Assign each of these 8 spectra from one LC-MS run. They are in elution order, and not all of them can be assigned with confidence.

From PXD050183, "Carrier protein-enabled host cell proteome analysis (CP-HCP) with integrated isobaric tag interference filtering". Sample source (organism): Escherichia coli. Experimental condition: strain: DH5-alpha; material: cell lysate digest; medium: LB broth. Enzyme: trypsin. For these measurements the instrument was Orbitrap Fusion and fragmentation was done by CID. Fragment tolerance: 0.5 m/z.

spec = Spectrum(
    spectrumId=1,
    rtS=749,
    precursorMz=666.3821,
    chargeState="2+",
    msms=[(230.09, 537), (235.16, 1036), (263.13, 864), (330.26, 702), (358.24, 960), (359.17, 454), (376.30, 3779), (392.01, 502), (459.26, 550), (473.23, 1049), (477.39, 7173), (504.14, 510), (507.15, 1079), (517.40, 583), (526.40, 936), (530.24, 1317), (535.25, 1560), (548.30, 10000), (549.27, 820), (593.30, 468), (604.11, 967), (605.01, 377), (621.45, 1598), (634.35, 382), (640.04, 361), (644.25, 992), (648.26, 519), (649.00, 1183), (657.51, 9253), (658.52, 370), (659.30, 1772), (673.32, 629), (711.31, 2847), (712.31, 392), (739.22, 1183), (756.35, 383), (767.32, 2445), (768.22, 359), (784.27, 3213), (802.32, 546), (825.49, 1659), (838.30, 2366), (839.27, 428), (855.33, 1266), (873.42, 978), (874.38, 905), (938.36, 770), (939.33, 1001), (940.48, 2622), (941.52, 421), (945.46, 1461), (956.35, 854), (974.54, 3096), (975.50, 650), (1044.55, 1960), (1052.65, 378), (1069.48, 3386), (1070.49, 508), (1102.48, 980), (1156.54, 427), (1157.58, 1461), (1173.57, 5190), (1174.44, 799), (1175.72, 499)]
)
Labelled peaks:
| m/z | ion |
|---|---|
| 673.32 | y6+ |
| 802.32 | y7+ |
| 873.42 | y8+ |
| 974.54 | y9+ |
| 358.24 | b1+ |
| 459.26 | b2+ |
| 530.24 | b3+ |
| 659.30 | b4+ |
| 945.46 | b7+ |
| 1044.55 | b8+ |
| 1157.58 | b9+ |
| 330.26 | a1+ |
| 657.51 | precursor-H2O++ |
| 975.50 | y9+ iso1 |
Proposed sequence: [+229.1629]-QTAESQAVIR
ID confidence: 0.99
Next best: nothing close
Cleavages seen: 7 of 9
From protein: D-ribose pyranase (rbsD, Q8XAW8)

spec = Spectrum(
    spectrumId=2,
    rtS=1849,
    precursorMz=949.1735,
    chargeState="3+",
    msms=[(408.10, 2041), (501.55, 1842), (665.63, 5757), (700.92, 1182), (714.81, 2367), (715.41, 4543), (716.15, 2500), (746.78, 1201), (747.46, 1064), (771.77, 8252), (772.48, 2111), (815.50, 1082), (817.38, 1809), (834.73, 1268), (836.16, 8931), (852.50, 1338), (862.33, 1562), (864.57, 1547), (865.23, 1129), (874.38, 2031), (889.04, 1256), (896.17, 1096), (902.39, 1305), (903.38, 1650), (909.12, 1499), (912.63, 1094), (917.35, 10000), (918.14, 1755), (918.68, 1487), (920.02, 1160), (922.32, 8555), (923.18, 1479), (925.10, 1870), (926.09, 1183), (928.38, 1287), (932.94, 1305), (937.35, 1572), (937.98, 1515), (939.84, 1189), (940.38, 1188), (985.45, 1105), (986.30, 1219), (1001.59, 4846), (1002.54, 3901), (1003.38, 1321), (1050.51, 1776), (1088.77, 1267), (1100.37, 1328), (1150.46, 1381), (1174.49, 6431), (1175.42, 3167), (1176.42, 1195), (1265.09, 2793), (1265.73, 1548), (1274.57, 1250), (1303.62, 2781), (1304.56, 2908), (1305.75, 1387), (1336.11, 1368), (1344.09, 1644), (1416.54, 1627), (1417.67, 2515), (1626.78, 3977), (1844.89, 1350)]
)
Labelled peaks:
| m/z | ion |
|---|---|
| 874.38 | y8+ |
| 1304.56 | y12+ |
| 1417.67 | y13+ |
| 1844.89 | y17+ |
| 815.50 | b3+ |
| 902.39 | b4+ |
| 1001.59 | b5+ |
| 501.55 | b5++ |
| 665.63 | b8++ |
| 715.41 | b9++ |
| 771.77 | b10++ |
| 836.16 | b11++ |
| 864.57 | b12++ |
| 922.32 | b13++ |
| 1050.51 | b15++ |
| 1150.46 | b17++ |
| 1265.09 | b19++ |
| 1336.11 | b21++ |
| 985.45 | y9-H2O+ |
| 1002.54 | b5+ iso1 |
| 1305.75 | y12+ iso1 |
Proposed sequence: [+229.1629]-LK[+229.1629]DSVPC[+57.0215]AVIEGDQ[+0.9840]QTVNDAAR
ID confidence: 0.30
Next best: [+229.1629]-LK[+229.1629]DSVPC[+57.0215]AVIEGDQQTVN[+0.9840]DAAR (0.25); [+229.1629]-LK[+229.1629]DSVPC[+57.0215]AVIEGDQQTVNDAAR via the M+1 peak (0.20); [+229.1629]-LK[+229.1629]DSVPC[+57.0215]AVIEGDQQ[+0.9840]TVNDAAR (0.10)
Either deamidation, or the instrument picked a heavier isotope.
From protein: Hydrogenase maturation factor HypB (hypB, P0AAN3)

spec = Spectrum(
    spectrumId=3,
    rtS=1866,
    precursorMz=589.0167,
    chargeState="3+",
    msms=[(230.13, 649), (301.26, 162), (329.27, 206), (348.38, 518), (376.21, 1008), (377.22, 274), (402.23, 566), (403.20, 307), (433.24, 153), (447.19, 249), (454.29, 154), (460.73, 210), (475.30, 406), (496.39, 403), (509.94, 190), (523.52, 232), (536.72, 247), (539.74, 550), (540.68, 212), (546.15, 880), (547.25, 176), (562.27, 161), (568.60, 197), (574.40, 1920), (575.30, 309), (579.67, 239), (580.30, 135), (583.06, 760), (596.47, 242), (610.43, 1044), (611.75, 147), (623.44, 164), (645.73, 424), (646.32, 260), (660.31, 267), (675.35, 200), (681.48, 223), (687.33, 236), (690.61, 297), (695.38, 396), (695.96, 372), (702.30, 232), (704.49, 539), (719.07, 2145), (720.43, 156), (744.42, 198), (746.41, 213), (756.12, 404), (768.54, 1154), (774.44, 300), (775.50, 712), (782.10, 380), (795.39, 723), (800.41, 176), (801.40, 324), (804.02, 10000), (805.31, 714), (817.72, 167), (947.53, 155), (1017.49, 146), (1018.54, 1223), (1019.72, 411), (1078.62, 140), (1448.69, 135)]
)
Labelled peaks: nothing assigned
Proposed sequence: unidentified

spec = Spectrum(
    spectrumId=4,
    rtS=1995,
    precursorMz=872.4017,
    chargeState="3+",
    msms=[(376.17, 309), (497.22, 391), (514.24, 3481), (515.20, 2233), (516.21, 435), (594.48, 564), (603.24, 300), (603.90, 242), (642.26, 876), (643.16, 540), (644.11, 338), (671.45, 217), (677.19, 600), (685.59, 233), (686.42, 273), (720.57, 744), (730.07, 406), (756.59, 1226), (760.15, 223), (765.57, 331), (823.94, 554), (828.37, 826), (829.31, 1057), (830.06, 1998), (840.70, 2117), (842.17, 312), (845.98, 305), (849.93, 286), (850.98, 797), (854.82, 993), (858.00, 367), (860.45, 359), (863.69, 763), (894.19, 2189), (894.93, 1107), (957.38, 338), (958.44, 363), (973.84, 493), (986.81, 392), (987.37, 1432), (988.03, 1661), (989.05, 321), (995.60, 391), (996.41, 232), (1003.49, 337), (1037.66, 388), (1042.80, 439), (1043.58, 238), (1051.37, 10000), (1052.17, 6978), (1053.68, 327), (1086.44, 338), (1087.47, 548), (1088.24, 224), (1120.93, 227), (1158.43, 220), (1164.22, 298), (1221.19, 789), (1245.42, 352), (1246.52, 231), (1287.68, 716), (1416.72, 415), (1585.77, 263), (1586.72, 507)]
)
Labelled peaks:
| m/z | ion |
|---|---|
| 514.24 | y4+ |
| 642.26 | y5+ |
| 828.37 | y6+ |
| 957.38 | y7+ |
| 1086.44 | y8+ |
| 686.42 | b9++ |
| 730.07 | b10++ |
| 765.57 | b11++ |
| 830.06 | b12++ |
| 894.19 | b13++ |
| 987.37 | b14++ |
| 1051.37 | b15++ |
| 1164.22 | b17++ |
| 1221.19 | b18++ |
| 497.22 | y4-NH3+ |
| 756.59 | b11-H2O++ |
Proposed sequence: [+229.1629]-DYHDN[+0.9840]FTTFSAEEWQPQNR
ID confidence: 0.60
Next best: [+229.1629]-DYHDNFTTFSAEEWQ[+0.9840]PQNR (0.10); [+229.1629]-DYHDNFTTFSAEEWQPQNR via the M+1 peak (0.05)

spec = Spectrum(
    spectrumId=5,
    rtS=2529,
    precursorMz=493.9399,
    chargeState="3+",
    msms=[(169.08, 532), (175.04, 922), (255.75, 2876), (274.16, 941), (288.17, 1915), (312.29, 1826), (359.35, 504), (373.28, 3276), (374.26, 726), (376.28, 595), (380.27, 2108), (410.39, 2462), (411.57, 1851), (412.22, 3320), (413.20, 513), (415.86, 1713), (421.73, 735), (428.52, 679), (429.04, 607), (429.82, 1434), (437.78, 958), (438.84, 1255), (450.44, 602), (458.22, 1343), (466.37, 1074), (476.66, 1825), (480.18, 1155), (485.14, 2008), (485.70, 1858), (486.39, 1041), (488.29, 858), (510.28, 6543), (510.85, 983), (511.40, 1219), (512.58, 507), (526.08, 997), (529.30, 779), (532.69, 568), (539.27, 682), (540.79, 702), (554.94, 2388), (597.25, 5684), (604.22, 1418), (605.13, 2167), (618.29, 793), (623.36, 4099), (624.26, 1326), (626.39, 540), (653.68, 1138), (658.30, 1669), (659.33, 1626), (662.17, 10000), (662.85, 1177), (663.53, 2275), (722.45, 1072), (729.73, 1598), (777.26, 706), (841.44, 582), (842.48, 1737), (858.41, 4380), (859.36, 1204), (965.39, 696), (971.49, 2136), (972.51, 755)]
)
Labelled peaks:
| m/z | ion |
|---|---|
| 175.04 | y1+ |
| 288.17 | y2+ |
| 510.28 | y4+ |
| 255.75 | y4++ |
| 376.28 | y6++ |
| 526.08 | y9++ |
| 658.30 | b4+ |
| 842.48 | b6+ |
| 421.73 | b6++ |
| 485.70 | b7++ |
| 597.25 | b9++ |
| 653.68 | b10++ |
| 412.22 | y7++ or b2-H2O+ |
Proposed sequence: [+229.1629]-AELDALQAEIR + a sodium ion in place of a proton (+21.982 Da) (site open)
ID confidence: 0.90
Next best: nothing close
From protein: Serine--tRNA ligase (serS, P0A8L3)

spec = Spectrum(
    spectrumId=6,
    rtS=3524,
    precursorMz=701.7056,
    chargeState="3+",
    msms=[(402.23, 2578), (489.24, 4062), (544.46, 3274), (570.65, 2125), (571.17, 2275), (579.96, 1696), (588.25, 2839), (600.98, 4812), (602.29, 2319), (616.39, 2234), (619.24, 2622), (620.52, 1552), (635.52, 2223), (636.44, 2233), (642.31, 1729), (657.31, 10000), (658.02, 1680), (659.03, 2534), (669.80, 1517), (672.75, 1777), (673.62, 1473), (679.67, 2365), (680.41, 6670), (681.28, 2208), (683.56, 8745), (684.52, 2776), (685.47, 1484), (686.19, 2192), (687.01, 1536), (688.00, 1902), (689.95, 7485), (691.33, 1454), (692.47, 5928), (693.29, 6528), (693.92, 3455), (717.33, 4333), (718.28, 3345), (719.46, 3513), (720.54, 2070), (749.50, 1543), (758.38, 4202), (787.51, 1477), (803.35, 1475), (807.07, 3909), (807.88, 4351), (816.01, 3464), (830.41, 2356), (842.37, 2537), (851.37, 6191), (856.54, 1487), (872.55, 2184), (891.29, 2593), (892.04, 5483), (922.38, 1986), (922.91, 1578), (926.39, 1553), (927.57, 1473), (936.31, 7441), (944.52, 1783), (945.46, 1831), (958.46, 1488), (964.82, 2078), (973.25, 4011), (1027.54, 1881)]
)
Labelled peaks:
| m/z | ion |
|---|---|
| 402.23 | y4+ |
| 489.24 | y5+ |
| 588.25 | y6+ |
| 717.33 | y7+ |
| 830.41 | y8+ |
| 944.52 | y9+ |
| 958.46 | b6+ |
| 579.96 | b8++ |
| 693.29 | b10++ |
| 807.88 | b12++ |
| 851.37 | b13++ |
| 936.31 | b15++ |
| 1027.54 | b7-H2O+ |
| 758.38 | y14++ or b11++ |
Proposed sequence: [+229.1629]-DNQELESLNIEVSVAGR via the M+1 peak
ID confidence: 0.55
Next best: [+229.1629]-DNQELESLN[+0.9840]IEVSVAGR (0.05)

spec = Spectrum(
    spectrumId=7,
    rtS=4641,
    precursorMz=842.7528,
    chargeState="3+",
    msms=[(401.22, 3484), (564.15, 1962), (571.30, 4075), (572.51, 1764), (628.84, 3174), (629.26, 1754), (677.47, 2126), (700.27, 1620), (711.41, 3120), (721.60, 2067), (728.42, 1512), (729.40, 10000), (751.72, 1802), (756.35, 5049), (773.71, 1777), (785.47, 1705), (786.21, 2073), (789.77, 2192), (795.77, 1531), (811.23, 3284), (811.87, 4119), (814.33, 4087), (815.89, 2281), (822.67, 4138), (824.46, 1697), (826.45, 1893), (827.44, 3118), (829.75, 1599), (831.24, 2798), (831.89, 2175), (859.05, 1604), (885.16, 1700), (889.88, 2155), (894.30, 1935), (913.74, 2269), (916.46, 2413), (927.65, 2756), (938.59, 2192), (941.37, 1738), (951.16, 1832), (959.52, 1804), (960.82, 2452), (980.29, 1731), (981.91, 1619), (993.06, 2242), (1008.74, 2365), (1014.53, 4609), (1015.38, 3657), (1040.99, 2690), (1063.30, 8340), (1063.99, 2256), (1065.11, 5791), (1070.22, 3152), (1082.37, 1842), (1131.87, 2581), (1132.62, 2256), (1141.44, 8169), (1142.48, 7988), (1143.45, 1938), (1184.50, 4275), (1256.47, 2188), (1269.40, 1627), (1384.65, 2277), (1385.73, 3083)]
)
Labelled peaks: nothing assigned
Proposed sequence: none found

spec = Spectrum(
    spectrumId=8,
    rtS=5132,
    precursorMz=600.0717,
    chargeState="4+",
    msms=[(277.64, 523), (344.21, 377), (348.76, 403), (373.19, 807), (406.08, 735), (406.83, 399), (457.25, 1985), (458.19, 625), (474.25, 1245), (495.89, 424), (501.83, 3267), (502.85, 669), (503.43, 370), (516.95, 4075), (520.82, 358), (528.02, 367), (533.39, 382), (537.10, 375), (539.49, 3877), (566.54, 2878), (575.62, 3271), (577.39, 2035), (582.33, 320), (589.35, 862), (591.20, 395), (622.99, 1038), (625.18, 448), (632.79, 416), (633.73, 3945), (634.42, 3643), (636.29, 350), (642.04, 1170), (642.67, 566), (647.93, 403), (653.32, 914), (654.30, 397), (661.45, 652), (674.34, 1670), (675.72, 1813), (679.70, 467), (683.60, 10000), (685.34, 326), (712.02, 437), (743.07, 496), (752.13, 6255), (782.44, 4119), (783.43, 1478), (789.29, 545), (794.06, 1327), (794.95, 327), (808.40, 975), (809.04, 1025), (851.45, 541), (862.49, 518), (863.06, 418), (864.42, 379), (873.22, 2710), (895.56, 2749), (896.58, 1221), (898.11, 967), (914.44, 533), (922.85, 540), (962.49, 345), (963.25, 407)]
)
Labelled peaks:
| m/z | ion |
|---|---|
| 373.19 | y3+ |
| 474.25 | y4+ |
| 674.34 | y6+ |
| 520.82 | y9++ |
| 577.39 | y10++ |
| 633.73 | y11++ |
| 683.60 | y12++ |
| 752.13 | y13++ |
| 501.83 | y13+++ |
| 808.40 | y14++ |
| 539.49 | y14+++ |
| 873.22 | y15++ |
| 344.21 | b1+ |
| 457.25 | b2+ |
| 653.32 | b4+ |
| 782.44 | b5+ |
| 895.56 | b6+ |
| 516.95 | b7++ |
| 566.54 | b8++ |
| 622.99 | b9++ |
| 794.06 | b12++ |
| 862.49 | b13++ |
| 898.11 | b14++ |
| 458.19 | b2+ iso1 |
| 654.30 | b4+ iso1 |
| 783.43 | b5+ iso1 |
| 896.58 | b6+ iso1 |
Proposed sequence: [+229.1629]-NIPVELHVLLNDDAETPTR plus a sodium ion in place of a proton (+21.982 Da), site not determined
ID confidence: 0.90
Next best: nothing close
From protein: Glutaredoxin 2 (grxB, P0AC61)